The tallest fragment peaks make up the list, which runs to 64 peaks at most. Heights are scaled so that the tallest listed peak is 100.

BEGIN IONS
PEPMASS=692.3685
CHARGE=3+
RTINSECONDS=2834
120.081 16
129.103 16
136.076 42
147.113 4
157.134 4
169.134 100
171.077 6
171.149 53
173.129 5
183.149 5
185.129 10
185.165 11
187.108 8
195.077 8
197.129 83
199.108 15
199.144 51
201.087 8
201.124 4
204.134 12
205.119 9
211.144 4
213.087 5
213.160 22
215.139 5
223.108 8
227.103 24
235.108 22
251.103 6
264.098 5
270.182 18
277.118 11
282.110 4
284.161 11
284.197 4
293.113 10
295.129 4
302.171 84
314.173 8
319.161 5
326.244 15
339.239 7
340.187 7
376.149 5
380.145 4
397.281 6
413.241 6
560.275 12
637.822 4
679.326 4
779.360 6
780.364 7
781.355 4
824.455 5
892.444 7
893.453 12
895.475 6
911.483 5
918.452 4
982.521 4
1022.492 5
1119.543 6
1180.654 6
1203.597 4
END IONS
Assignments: 205.12 [y2 +VS], 302.17 [y3 +P], 199.14 [b2 +VV], 270.18 [b3 +A], 1180.65 [b11], 187.11 [y2-H2O], 284.16 [y3-H2O], 171.15 [a2], 339.24 [PLK internal], 380.15 [ESY internal], 136.08 [Y immonium]
Sequence: VVAPLKLDQESYETSIPVS [highly likely]
Calculated monoisotopic mass: 2074.0834 Da
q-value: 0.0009
Organism: Mus musculus
Observed mass: 2074.084 Da
Specificity: one end was not made by the enzyme
Residues whose order the peaks leave open: P4-S11, Y12-I16, V18-S19

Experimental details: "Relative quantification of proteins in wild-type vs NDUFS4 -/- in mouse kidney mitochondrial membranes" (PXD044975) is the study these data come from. The sample material stems from Mus musculus. Sample details: material: kidney mitochondrial membranes; genotype: wild type; health: healthy; time: age 4-5 weeks. The sample was digested using trypsin. Note that the data were acquired on Q Exactive HF with HCD fragmentation.